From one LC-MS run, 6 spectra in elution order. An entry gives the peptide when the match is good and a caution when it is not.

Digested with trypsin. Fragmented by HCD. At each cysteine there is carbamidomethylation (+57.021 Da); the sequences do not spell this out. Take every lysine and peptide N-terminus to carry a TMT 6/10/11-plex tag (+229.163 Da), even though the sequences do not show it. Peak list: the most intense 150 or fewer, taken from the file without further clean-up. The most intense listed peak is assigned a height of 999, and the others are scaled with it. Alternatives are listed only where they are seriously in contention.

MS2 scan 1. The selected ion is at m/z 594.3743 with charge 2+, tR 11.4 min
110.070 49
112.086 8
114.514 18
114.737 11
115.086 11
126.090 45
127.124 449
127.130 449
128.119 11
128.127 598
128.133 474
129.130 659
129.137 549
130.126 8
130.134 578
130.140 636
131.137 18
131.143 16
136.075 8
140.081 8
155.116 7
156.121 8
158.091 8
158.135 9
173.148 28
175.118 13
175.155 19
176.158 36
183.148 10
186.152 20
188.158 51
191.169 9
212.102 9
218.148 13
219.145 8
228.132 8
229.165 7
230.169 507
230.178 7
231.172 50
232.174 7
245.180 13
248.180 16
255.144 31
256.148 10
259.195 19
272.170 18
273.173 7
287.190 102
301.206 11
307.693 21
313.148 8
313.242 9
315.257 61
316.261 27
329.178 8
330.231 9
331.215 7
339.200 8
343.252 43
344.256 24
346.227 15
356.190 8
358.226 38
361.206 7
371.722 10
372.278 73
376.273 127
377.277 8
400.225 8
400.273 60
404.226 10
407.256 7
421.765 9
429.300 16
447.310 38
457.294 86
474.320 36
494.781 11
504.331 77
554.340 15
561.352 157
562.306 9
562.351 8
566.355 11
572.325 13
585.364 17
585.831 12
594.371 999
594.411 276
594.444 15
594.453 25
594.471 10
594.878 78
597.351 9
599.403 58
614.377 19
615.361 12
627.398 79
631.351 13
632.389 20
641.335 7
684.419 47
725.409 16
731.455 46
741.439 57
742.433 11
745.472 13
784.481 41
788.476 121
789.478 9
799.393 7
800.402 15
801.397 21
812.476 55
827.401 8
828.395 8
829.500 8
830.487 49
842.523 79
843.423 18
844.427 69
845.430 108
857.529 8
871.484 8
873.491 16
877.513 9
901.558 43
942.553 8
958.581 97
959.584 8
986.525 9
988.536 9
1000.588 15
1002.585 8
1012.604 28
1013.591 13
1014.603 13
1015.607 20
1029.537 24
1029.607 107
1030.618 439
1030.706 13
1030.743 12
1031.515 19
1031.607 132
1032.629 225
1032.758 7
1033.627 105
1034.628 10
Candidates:
#1 GILNGQK 0.35
#2 GLNNLAK 0.05
#3 something unlisted 0.60
More than one peptide fits the precursor and some of the fragments.
Neutral mass: 1186.734 Da
Assigned peaks (top candidate):
127.12 → tag reporter
127.13 → tag reporter
128.13 → tag reporter
128.13 → tag reporter
129.13 → tag reporter
129.14 → tag reporter
130.13 → tag reporter
130.14 → tag reporter
131.14 → tag reporter
131.14 → tag reporter
230.17 → cleaved tag
231.17 → cleaved tag 13C
232.17 → cleaved tag 13C2
259.20 → a(1)
287.19 → b(1)
372.28 → a(2)
376.27 → y(1)
377.28 → y(1) 13C
400.27 → b(2)
504.33 → y(2)
561.35 → y(3)
562.35 → y(3) 13C
585.36 → parent-H2O++
594.37 → parent++
599.40 → a(4)
627.40 → b(4)
684.42 → b(5)
784.48 → a(6)
788.48 → y(5)
789.48 → y(5) 13C
812.48 → b(6)
901.56 → y(6)

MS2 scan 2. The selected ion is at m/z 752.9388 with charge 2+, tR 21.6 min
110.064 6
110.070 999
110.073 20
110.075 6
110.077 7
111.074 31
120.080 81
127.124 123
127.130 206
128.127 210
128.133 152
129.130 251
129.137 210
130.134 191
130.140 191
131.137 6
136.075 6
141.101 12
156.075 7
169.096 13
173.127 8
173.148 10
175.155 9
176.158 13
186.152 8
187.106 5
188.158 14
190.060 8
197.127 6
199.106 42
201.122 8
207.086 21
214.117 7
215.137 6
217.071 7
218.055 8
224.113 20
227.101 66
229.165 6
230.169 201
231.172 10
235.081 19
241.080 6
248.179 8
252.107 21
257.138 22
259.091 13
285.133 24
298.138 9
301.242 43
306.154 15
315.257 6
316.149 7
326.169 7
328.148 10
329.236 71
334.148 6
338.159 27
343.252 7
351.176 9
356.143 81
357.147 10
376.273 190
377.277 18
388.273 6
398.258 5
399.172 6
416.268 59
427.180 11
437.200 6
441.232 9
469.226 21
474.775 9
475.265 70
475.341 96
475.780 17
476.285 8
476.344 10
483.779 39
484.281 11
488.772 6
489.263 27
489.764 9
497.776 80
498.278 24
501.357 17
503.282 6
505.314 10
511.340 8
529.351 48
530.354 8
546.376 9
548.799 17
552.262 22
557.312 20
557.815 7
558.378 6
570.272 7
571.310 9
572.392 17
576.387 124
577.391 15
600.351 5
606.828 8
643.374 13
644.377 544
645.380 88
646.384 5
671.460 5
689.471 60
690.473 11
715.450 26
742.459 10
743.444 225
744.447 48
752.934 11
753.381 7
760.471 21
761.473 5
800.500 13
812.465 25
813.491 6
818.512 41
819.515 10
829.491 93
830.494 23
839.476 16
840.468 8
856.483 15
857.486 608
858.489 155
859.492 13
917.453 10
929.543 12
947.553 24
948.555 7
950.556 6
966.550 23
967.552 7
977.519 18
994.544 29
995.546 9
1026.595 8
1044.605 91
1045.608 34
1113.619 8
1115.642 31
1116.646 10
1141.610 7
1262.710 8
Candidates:
#1 IEQAMDLVK 0.30
#2 something unlisted 0.70
Neutral mass: 1503.863 Da
Assigned peaks:
127.12 → tag reporter
127.13 → tag reporter
128.13 → tag reporter
128.13 → tag reporter
129.13 → tag reporter
129.14 → tag reporter
130.13 → tag reporter
130.14 → tag reporter
131.14 → tag reporter
230.17 → cleaved tag
231.17 → cleaved tag 13C
315.26 → a(1)
343.25 → b(1)
376.27 → y(1)
377.28 → y(1) 13C
475.34 → y(2)
476.34 → y(2) 13C
600.35 → b(3)
917.45 → b(6)

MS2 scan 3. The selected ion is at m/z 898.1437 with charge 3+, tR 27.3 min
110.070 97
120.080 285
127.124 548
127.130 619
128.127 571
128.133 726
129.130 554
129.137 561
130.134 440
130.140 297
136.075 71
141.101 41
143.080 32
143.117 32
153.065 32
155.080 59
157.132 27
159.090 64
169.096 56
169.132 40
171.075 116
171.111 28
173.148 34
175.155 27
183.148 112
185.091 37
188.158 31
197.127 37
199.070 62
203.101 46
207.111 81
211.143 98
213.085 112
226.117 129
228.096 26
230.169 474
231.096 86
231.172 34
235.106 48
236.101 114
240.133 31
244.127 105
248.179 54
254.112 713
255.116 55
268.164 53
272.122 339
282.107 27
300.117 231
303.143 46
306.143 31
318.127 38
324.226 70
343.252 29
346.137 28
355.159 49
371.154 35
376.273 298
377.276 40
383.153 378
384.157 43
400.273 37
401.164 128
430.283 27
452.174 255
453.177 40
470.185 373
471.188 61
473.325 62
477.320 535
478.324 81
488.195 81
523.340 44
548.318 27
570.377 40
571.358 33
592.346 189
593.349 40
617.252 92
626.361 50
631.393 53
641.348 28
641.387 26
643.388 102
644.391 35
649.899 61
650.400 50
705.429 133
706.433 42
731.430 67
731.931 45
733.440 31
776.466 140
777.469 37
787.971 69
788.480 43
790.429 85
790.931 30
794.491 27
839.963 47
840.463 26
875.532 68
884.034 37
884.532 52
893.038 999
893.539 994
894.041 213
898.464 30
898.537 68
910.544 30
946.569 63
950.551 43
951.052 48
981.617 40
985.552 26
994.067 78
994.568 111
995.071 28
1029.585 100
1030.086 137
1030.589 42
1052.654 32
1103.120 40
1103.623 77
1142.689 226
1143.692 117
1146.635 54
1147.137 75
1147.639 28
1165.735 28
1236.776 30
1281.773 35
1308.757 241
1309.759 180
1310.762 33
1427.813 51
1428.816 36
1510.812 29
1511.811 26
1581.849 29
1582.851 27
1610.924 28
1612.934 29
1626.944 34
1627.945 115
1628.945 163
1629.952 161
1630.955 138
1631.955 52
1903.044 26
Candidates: unassigned
Neutral mass: 2691.409 Da

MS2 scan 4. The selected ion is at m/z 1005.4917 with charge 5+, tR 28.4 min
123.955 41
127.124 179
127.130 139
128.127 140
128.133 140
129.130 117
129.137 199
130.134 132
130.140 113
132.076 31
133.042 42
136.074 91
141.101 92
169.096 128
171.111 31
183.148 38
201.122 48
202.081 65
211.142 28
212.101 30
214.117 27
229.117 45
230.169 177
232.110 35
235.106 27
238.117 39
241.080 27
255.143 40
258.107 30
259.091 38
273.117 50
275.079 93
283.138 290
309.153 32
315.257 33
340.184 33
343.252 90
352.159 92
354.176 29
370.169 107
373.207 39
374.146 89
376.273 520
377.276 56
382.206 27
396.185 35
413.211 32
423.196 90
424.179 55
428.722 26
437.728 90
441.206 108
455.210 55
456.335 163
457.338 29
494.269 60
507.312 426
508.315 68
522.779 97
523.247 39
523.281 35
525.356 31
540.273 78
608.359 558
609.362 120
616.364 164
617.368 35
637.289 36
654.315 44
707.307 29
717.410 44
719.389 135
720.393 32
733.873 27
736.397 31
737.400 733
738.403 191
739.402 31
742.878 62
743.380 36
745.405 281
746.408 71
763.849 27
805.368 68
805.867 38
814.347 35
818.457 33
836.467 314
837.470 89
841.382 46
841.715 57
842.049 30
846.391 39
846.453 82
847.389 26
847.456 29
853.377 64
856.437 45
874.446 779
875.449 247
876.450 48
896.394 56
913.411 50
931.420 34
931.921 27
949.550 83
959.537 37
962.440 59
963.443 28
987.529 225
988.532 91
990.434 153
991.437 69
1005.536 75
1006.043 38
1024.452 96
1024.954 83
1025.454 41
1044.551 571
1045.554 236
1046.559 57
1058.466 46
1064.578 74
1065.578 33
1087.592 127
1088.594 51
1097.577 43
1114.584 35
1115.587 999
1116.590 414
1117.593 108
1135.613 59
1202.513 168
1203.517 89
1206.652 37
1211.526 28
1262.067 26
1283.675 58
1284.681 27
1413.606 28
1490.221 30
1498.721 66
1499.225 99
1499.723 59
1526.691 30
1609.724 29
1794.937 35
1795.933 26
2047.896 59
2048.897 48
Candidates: no reliable match
Neutral mass: 5022.422 Da

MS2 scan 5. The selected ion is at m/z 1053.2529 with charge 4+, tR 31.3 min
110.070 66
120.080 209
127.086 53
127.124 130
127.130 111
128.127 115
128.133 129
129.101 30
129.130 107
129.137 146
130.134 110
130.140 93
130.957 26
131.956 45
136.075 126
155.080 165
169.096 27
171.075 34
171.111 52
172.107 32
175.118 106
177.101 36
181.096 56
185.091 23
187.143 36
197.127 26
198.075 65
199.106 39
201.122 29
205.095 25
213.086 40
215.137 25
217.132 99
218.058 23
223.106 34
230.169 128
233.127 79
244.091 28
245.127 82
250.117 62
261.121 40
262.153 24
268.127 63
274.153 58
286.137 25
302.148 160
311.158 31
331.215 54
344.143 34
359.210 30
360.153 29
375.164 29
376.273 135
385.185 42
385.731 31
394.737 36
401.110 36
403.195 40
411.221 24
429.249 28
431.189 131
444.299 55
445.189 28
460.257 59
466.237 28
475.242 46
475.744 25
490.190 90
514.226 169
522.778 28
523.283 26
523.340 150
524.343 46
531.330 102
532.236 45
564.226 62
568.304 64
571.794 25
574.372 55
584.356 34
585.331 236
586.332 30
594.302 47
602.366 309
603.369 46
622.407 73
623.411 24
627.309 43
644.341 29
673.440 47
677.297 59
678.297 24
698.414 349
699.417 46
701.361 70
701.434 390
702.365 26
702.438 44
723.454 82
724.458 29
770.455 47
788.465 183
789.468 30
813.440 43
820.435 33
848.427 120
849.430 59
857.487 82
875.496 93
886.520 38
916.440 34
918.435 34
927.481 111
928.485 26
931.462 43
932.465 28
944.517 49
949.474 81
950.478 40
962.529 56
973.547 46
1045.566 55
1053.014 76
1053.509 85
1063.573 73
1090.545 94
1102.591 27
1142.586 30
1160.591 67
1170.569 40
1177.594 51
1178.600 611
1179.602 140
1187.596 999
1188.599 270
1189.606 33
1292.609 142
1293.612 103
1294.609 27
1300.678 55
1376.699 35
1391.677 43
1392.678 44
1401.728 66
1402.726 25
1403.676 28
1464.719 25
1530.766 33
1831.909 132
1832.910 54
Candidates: none found
Neutral mass: 4208.982 Da

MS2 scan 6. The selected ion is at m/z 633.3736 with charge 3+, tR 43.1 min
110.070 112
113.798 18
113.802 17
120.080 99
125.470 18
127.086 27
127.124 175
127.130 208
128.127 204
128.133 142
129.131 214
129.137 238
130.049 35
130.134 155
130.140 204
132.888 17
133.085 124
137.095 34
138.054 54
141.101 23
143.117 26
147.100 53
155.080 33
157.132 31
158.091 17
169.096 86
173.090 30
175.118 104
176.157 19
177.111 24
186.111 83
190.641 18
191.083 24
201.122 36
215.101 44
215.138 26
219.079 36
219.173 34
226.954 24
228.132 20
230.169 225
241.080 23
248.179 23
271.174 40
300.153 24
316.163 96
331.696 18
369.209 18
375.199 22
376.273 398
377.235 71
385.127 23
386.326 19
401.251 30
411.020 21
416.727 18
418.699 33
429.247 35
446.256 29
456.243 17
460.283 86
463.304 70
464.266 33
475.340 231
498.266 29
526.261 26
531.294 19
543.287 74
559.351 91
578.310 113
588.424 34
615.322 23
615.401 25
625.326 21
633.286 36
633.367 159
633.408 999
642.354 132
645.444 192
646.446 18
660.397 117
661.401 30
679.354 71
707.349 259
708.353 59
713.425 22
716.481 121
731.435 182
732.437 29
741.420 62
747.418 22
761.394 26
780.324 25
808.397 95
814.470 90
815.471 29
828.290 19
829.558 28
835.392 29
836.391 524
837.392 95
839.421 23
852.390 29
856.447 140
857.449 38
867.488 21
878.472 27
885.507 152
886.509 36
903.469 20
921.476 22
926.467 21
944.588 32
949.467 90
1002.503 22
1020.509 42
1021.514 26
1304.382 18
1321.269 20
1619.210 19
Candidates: unknown
Neutral mass: 1897.099 Da